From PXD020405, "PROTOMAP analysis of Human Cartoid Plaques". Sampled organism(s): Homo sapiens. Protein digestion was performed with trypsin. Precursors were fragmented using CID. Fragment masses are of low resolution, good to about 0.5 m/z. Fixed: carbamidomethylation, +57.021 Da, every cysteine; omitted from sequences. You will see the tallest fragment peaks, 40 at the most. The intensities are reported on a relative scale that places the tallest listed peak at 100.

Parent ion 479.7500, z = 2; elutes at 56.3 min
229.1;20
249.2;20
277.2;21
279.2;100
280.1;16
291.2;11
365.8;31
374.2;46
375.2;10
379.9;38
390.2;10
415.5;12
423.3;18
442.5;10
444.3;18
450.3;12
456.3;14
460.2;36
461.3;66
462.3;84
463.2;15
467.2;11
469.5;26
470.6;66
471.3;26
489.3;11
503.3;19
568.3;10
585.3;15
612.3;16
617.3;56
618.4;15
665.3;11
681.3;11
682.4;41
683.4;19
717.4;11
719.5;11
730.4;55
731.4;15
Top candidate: LDINEGAAR, almost certain, 99%
Modifications: none | Calculated monoisotopic mass: 957.4880 Da | Precursor mass error: -2.6 ppm | Intensity explained: 37% | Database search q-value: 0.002 | Species: Homo sapiens | Neutral mass: 957.485 Da | Order taken from the database: G6-R9
Marked peaks: 229.1 b2; 365.8 y7²⁺; 374.2 y4; 375.2 y4 isotope; 423.3 y8²⁺; 456.3 b4; 470.6 prec-H2O²⁺; 503.3 y5; 568.3 b5-NH3; 585.3 b5; 617.3 y6; 618.4 y6 isotope; 730.4 y7; 731.4 y7 isotope